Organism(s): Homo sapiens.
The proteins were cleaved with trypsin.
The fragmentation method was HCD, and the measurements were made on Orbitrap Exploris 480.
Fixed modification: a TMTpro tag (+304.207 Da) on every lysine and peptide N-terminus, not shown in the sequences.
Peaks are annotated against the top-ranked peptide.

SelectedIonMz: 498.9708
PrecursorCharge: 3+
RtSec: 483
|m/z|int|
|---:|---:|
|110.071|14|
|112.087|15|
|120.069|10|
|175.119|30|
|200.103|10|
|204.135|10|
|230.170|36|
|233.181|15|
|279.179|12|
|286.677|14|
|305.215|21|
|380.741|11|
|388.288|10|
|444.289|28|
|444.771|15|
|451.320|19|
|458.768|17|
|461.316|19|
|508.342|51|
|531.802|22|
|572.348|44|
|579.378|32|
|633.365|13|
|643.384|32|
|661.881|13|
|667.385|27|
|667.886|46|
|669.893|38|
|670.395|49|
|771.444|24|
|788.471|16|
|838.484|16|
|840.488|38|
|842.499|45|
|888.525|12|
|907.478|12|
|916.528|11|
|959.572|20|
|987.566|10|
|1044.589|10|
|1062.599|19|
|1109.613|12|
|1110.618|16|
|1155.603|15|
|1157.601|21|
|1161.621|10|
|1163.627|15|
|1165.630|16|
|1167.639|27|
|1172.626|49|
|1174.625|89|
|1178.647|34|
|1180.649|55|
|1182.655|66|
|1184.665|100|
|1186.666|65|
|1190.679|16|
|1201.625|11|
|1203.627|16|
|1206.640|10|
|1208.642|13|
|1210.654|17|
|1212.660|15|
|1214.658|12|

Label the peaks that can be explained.
y1+ +K	451.320
y2+ +G	508.342
y3+ +A	579.378
b1+ +R	461.316
b4+ +QAQ	788.471
b5+ +Q	916.528
b5++	458.768
b6+ +A	987.566
b7+ +G	1044.589
b2-NH3+	572.348
b2-NH3++	286.677
b3-NH3+	643.384
b4-NH3+	771.444
a6+	959.572
immonium R-NH3	112.087
cleaved tag	305.215

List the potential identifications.
RQAQQAGK - 99%

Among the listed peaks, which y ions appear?
y1, y2 and y3.